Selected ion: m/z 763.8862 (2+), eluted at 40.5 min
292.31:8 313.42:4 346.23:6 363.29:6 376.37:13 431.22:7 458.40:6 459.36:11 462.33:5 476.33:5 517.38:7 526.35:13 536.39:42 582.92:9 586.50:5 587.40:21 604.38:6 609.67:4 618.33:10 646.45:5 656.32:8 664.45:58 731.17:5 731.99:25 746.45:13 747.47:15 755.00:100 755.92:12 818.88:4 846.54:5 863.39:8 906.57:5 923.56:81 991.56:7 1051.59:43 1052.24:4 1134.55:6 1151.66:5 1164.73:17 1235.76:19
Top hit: QYALQC(+57.02)VQC(+57.02)K(+229.16)
Reliability: confident, 99%
Mass error: -0.4 ppm
Share of listed intensity explained: 87%
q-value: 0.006
Order not shown by the fragments: Q1-Y2, C6-V7
Peak annotations:
376.37	y1
536.39	y2
664.45	y3
923.56	y5
462.33	y5^2+
1051.59	y6
526.35	y6^2+
1164.73	y7
582.92	y7^2+
1235.76	y8
618.33	y8^2+
292.31	b2
363.29	b3
476.33	b4
604.38	b5
863.39	b7
991.56	b8
1151.66	b9
646.45	y3-H2O
906.57	y5-NH3
346.23	b3-NH3
458.40	b4-H2O
459.36	b4-NH3
586.50	b5-H2O
587.40	b5-NH3
747.47	b6-NH3
846.54	b7-NH3
1134.55	b9-NH3
746.45	b6-H2O or y4-NH3
755.00	precursor-H2O^2+

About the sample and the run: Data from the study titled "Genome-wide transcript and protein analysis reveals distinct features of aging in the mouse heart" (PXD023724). Taxon: Mus musculus. The sample: strain: Diversity Outbred; material: heart; mixed in run: 10 mice of ages 6, 12 and 18 months, both sexes. The enzyme used for digestion was trypsin. Mass spectrometer Orbitrap Fusion, fragmentation CID. Fragment m/z values are accurate only to about 0.5.